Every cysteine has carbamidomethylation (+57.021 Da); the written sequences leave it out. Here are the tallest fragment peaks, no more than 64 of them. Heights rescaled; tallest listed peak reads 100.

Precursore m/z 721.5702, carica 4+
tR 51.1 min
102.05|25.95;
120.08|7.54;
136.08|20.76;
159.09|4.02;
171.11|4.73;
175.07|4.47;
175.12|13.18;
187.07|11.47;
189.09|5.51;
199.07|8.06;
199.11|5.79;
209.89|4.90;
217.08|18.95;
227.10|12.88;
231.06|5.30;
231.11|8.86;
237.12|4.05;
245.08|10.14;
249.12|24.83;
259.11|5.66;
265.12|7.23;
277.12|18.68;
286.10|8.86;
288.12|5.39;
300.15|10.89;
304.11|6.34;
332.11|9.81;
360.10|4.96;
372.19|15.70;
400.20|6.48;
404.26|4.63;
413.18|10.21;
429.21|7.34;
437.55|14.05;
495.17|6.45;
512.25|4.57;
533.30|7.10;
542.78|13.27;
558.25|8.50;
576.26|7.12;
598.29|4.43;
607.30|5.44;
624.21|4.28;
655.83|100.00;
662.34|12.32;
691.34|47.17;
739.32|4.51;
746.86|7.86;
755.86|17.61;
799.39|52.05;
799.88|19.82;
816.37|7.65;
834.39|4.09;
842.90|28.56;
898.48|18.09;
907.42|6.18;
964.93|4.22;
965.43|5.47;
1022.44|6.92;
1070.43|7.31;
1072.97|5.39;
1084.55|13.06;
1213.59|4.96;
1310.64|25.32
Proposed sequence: EFLGEYTDDESSEAPEWVHEETKR 0.99
Modified residues: none | Calculated mass: 2882.2519 Da | Precursor error: -0.1 ppm | Backbone bonds with an ion: 18 of 23 | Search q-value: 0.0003 | Source protein: Reticulocalbin-3 (LOC116294961, A0A6P8HQ76)
Assignments: 175.12: y1 | 404.26: y3 | 533.30: y4 | 662.34: y5 | 799.39: y6 | 400.20: y6^2+ | 898.48: y7 | 1084.55: y8 | 542.78: y8^2+ | 1213.59: y9 | 607.30: y9^2+ | 1310.64: y10 | 655.83: y10^2+ | 437.55: y10^3+ | 691.34: y11^2+ | 755.86: y12^2+ | 842.90: y14^2+ | 907.42: y15^2+ | 964.93: y16^2+ | 1022.44: y17^2+ | 1072.97: y18^2+ | 277.12: b2 | 576.26: b5 | 739.32: b6 | 1070.43: b9 | 598.29: y9-H2O^2+ | 746.86: y12-H2O^2+ | 259.11: b2-H2O | 372.19: b3-H2O | 429.21: b4-H2O | 558.25: b5-H2O | 102.05: a1 | 249.12: a2 | 171.11: int(LG) | 175.07: int(SS) | 187.07: int(GE) | 189.09: int(TD-CO) | 199.07: int(TD-H2O) | 199.11: int(PE-CO) | 217.08: int(TD) | 227.10: int(PE) | 231.06: int(DD) | 237.12: int(YT-CO) | 245.08: int(DE) | 265.12: int(YT) | 286.10: int(ESS-H2O) | 288.12: int(SEA) | 300.15: int(LGE) | 304.11: int(ESS) | 332.11: int(TDD) | 360.10: int(DDE) | 413.18: int(PEW) | 495.17: int(YTDD) | 512.25: int(PEWV) | 120.08: imm. F | 136.08: imm. Y | 159.09: imm. W | 965.43: y16^2+ 13C

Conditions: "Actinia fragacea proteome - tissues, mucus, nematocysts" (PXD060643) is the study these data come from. The sample originates from Actinia fragacea. Sample details: extract: SDT buffer protein extract, trypsin digest. Digested with trypsin. Acquired on Q Exactive HF.